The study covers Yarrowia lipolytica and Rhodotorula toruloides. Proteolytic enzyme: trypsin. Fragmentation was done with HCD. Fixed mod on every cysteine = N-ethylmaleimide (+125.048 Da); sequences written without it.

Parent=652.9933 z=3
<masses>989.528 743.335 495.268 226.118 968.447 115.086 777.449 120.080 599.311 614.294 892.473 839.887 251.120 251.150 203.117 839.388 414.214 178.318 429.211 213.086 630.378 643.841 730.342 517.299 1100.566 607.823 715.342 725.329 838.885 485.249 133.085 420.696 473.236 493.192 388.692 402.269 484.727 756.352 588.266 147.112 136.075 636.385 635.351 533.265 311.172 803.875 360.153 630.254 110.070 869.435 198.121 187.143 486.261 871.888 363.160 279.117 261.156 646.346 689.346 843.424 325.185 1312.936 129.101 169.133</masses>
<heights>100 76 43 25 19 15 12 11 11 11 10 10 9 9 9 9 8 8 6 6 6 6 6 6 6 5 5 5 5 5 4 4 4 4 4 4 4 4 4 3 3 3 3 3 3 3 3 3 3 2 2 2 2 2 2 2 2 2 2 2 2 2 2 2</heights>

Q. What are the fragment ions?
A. y1 147.112 | y4 402.269 | y5 517.299 | y6 630.378 | y7 777.449 | y8 892.473 | y9 989.528 | y9 2+ 495.268 | y11 2+ 607.823 | b2 251.150 | b3 414.214 | b4 485.249 | b5 614.294 | b6 743.335 | b7 2+ 420.696 | b8 968.447 | b8 2+ 484.727 | y1-H2O 129.101 | y9-H2O 2+ 486.261 | y10-NH3 1100.566 | y11-NH3 2+ 599.311 | b6-H2O 725.329 | a6 715.342 | int. PQ-CO 198.121 | int. PD 213.086 | int. PQ 226.118 | int. PDF 360.153 | int. PDFL 473.236 | int. YAEE 493.192 | int. PDFLD 588.266 | immonium H 110.070 | immonium F 120.080 | immonium Y 136.075

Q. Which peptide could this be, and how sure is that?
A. IHYAEEPQPDFLDAALK [confident, 99%]